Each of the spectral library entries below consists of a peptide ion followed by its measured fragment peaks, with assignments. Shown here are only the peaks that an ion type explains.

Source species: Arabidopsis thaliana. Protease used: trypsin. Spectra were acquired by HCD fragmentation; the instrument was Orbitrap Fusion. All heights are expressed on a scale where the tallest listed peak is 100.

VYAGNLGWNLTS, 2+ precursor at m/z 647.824
106.050 9 y1
136.076 65 Imm-Y
159.091 22 Imm-W
189.087 29 y2-H2O
200.139 15 internal NL-CO
207.098 66 y2
215.139 15 internal LT
228.134 17 internal NL
235.144 100 a2
243.109 9 internal AGN
244.109 11 internal GW
263.139 54 b2
301.130 15 internal WN
334.176 10 b3
356.193 8 internal AGNL
358.151 18 internal GWN
471.236 17 internal NLGW
488.217 14 b5-NH3
505.242 10 b5
601.299 12 b6-NH3
618.325 15 b6
658.321 22 b7-NH3
675.347 9 b7
844.403 15 b8-NH3
861.427 10 b8
958.444 24 b9-NH3
975.472 27 b9
1088.556 9 b10
Confidence in the match: 0.99

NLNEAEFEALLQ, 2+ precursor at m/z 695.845
102.055 4 Imm-E
120.081 6 Imm-F
130.050 48 y1-NH3
147.076 100 y1
200.139 17 a2
201.086 4 internal EA
228.134 12 b2
243.134 8 y2-NH3
244.092 6 internal NE
260.161 43 y2
277.118 6 internal EF
315.131 9 internal NEA
342.177 4 b3
348.156 9 internal AEF
444.173 4 internal NEAE
471.220 5 b4
477.195 4 internal EAEF
542.259 5 b5
654.281 6 b6-NH3
671.302 8 b6
818.377 6 b7
930.384 4 b8-NH3
947.412 5 b8
1001.434 6 b9-NH3
1018.462 7 b9
Confidence in the match: 0.99

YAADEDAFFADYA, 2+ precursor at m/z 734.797
120.080 41 Imm-F
136.075 100 Imm-Y
187.070 4 internal AD
191.118 4 internal AF-CO
207.113 7 a2
219.113 7 internal AF
235.108 7 b2
251.103 21 internal DY-CO
253.118 27 y2
267.149 4 internal FF-CO
279.098 8 internal DY
295.145 4 internal FF
316.114 4 internal ADE
334.140 19 internal DAF
350.133 4 y3-H2O
366.179 3 internal AFF
421.172 8 b4
431.141 9 internal ADED
481.211 6 internal DAFF
550.219 6 b5
665.244 6 b6
718.264 3 b7-H2O
865.344 6 b8-H2O
883.346 13 b8
1030.418 3 b9
Confidence in the match: 0.99

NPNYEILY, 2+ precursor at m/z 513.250
86.096 100 Imm-L/I
136.076 54 Imm-Y
182.081 74 y1
212.103 30 b2
489.211 23 b4
504.212 18 internal PNYE
601.227 18 b5-NH3
617.295 15 internal PNYEI
618.256 38 b5
731.332 17 b6
Confidence in the match: 0.99

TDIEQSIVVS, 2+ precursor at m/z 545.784
84.045 9 Imm-E-H2O
86.097 100 Imm-L/I
106.051 36 y1
171.151 18 internal VV-CO
199.146 15 internal VV
201.125 10 internal SI
205.122 71 y2
217.085 12 b2
330.168 14 b3
371.197 19 internal IEQ
587.275 16 b5
656.299 57 b6-H2O
657.285 12 b6-NH3
674.310 44 b6
759.397 10 a7
769.387 40 b7-H2O
787.392 21 b7
Confidence in the match: 0.99

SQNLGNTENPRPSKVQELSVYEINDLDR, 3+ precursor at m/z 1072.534
175.119 65 y1
199.071 18 b2-NH3
216.098 100 b2
313.115 23 b3-NH3
330.140 50 b3
403.232 38 y3
745.383 24 y6
874.424 23 y7
1037.490 54 y8
1129.603 17 y19++
1136.555 18 y9
1223.597 41 y10
1242.633 18 y21-NH3++
1336.667 26 y11
1387.201 21 y24++
1465.719 17 y12
1500.767 16 y26++
1593.777 16 y13
Confidence in the match: 0.99